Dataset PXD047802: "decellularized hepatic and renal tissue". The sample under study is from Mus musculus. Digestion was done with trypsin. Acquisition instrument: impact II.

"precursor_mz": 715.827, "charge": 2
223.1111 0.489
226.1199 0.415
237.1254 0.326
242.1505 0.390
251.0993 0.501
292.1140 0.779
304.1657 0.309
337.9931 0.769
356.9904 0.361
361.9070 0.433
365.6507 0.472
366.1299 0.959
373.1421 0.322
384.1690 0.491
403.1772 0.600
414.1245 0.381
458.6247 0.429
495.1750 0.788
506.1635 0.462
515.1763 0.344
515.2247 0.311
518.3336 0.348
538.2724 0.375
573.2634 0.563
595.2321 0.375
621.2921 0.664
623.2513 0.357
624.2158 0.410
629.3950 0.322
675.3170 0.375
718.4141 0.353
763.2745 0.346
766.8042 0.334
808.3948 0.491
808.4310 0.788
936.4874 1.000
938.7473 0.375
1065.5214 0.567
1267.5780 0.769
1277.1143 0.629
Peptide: YSDEQYEVIER
Reliability: 99%
Not ruled out: none in contention
Modified residues: none
Elemental formula: C62H91N15O24
Intensity explained: 31%
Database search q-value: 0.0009
Matched peaks: 223.1111 a2, 251.0993 b2, 304.1657 y2, 366.1299 b3, 495.1750 b4, 808.4310 y6, 936.4874 y7, 1065.5214 y8, 1267.5780 y10